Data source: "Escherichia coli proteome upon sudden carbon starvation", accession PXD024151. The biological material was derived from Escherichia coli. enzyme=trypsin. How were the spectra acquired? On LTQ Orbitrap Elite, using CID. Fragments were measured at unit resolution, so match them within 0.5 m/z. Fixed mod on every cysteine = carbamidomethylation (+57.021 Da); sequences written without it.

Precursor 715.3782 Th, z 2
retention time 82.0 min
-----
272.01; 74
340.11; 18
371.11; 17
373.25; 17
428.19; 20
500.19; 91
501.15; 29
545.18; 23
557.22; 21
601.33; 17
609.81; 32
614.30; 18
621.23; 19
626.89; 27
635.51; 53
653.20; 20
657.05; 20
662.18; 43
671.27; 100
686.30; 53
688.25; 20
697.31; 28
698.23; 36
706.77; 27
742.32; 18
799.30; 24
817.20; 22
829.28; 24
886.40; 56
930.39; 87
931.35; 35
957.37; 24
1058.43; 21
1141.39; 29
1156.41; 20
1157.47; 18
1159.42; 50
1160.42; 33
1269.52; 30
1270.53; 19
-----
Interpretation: LKIEEESTPEIAA (confident, 99%)
Mods: none | Bond coverage: 6 of 12 | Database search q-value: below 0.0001 | Protein match: Exopolyphosphatase (ppx, P0AFL8) | Organism: Escherichia coli | Residues whose order the peaks leave open: L1-E5, P9-E10
Fragment annotation:
-----
272.01; 74 <unassigned>
340.11; 18 <unassigned>
371.11; 17 <unassigned>
373.25; 17 <unassigned>
428.19; 20 <unassigned>
500.19; 91 <y5>
501.15; 29 <y5+i>
545.18; 23 <unassigned>
557.22; 21 <unassigned>
601.33; 17 <y6>
609.81; 32 <unassigned>
614.30; 18 <unassigned>
621.23; 19 <unassigned>
626.89; 27 <unassigned>
635.51; 53 <b11(2+)>
653.20; 20 <unassigned>
657.05; 20 <unassigned>
662.18; 43 <unassigned>
671.27; 100 <unassigned>
686.30; 53 <unassigned>
688.25; 20 <y7>
697.31; 28 <unassigned>
698.23; 36 <unassigned>
706.77; 27 <unassigned>
742.32; 18 <b6>
799.30; 24 <y8-H2O>
817.20; 22 <y8>
829.28; 24 <b7>
886.40; 56 <unassigned>
930.39; 87 <b8>
931.35; 35 <b8+i>
957.37; 24 <unassigned>
1058.43; 21 <unassigned>
1141.39; 29 <unassigned>
1156.41; 20 <b10>
1157.47; 18 <b10+i>
1159.42; 50 <unassigned>
1160.42; 33 <unassigned>
1269.52; 30 <b11>
1270.53; 19 <b11+i>
-----